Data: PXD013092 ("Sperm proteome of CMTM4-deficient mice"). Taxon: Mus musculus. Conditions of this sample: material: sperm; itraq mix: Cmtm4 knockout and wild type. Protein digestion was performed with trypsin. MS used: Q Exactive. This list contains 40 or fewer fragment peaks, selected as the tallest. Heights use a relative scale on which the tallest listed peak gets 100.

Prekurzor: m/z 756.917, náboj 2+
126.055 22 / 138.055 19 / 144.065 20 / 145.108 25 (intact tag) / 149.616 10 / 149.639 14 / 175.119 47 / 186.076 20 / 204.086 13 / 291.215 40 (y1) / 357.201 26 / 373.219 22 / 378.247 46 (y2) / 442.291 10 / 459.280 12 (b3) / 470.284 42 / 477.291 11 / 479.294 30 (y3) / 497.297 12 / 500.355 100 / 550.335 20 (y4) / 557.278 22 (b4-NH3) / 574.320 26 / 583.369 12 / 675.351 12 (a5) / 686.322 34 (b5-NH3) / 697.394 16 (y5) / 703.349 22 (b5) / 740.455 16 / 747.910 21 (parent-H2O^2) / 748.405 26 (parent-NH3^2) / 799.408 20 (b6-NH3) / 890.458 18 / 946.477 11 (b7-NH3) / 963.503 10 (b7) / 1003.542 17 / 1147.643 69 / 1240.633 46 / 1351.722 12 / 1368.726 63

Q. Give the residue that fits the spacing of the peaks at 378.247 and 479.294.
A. Gap of 101.047 observed, consistent with residue mass 101.048 for threonine (T).

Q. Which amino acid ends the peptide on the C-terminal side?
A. Residue: lysine (K).

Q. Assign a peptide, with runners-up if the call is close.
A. (+144.10)-ASRDEIFATSK(+144.10)
Estimated probability: 99%
Competing matches: n/a